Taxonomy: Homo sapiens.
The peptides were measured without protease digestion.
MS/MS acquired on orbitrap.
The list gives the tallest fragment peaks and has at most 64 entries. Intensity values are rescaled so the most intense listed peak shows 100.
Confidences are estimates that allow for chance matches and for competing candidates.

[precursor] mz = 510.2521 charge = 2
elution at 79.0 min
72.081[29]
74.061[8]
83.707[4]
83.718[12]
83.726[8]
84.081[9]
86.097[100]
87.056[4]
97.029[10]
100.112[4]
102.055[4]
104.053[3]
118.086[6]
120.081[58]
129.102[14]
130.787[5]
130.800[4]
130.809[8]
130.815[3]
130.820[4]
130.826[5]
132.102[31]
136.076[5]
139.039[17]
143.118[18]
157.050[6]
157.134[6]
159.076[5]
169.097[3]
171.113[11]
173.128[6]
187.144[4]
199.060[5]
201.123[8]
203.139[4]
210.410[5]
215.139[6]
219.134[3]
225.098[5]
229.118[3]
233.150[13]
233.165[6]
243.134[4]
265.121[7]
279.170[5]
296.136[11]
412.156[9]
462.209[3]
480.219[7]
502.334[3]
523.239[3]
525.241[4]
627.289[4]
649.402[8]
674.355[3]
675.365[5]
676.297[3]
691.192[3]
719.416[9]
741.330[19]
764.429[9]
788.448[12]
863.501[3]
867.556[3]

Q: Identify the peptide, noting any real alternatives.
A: {"SHAPSFNFL": "99%"}

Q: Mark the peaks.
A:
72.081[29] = n/a
74.061[8] = n/a
83.707[4] = n/a
83.718[12] = n/a
83.726[8] = n/a
84.081[9] = n/a
86.097[100] = imm. L/I
87.056[4] = imm. N
97.029[10] = n/a
100.112[4] = n/a
102.055[4] = n/a
104.053[3] = n/a
118.086[6] = n/a
120.081[58] = imm. F
129.102[14] = n/a
130.787[5] = n/a
130.800[4] = n/a
130.809[8] = n/a
130.815[3] = n/a
130.820[4] = n/a
130.826[5] = n/a
132.102[31] = y1
136.076[5] = n/a
139.039[17] = n/a
143.118[18] = n/a
157.050[6] = n/a
157.134[6] = n/a
159.076[5] = n/a
169.097[3] = n/a
171.113[11] = n/a
173.128[6] = n/a
187.144[4] = n/a
199.060[5] = n/a
201.123[8] = n/a
203.139[4] = n/a
210.410[5] = n/a
215.139[6] = n/a
219.134[3] = n/a
225.098[5] = b2
229.118[3] = n/a
233.150[13] = n/a
233.165[6] = n/a
243.134[4] = n/a
265.121[7] = n/a
279.170[5] = y2
296.136[11] = b3
412.156[9] = n/a
462.209[3] = b5-H2O
480.219[7] = b5
502.334[3] = n/a
523.239[3] = n/a
525.241[4] = n/a
627.289[4] = b6
649.402[8] = n/a
674.355[3] = n/a
675.365[5] = n/a
676.297[3] = n/a
691.192[3] = n/a
719.416[9] = n/a
741.330[19] = b7
764.429[9] = n/a
788.448[12] = n/a
863.501[3] = n/a
867.556[3] = n/a

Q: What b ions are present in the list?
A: b2, b3, b5, b6 and b7.